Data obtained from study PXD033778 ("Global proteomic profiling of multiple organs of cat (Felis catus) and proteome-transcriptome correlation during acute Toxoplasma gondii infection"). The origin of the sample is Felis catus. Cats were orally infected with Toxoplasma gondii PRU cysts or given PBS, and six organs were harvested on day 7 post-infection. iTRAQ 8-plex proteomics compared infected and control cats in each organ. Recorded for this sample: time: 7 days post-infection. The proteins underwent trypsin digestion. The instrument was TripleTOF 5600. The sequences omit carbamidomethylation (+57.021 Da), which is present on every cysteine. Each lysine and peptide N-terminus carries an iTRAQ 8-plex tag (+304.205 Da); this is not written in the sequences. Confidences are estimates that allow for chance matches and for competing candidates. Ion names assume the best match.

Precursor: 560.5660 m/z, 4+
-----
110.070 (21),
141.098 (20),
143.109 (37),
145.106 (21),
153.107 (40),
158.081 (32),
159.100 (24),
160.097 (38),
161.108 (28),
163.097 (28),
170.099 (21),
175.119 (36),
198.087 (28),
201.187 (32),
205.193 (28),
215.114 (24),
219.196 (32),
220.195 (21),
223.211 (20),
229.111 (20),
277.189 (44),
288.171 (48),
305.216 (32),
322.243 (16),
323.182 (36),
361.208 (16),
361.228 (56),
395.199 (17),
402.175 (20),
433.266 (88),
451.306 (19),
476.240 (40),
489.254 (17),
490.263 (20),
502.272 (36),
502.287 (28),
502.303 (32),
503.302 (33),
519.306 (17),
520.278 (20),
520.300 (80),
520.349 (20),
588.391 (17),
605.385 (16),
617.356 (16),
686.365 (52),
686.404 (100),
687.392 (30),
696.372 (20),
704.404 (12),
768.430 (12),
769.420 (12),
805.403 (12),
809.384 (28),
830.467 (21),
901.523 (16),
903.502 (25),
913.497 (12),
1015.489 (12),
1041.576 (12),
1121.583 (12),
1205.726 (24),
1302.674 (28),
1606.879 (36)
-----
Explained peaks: y1 175.119 | y4 476.240 | y8 1205.726 | y12++ 768.430 | y13 1606.879 | b1 433.266 | b2 520.300 | b9 1121.583 | b2-H2O 502.287 | b4-H2O 686.404 | b4-NH3 687.392 | b6-H2O 830.467 | a3 605.385
Suggested sequence: QSIAGSADSKPIDVSR (very high)
Modified residues: only the fixed ones; Elemental formula: C81[13C]14H163N27[15N]2O32; Precursor error: -3.6 ppm; Bond coverage: 8 of 15; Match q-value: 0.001; Protein match: tRNA-binding domain-containing protein (AIMP1, A0ABI7ZJ97); Position in protein: 145-160; Observed mass: 2238.235 Da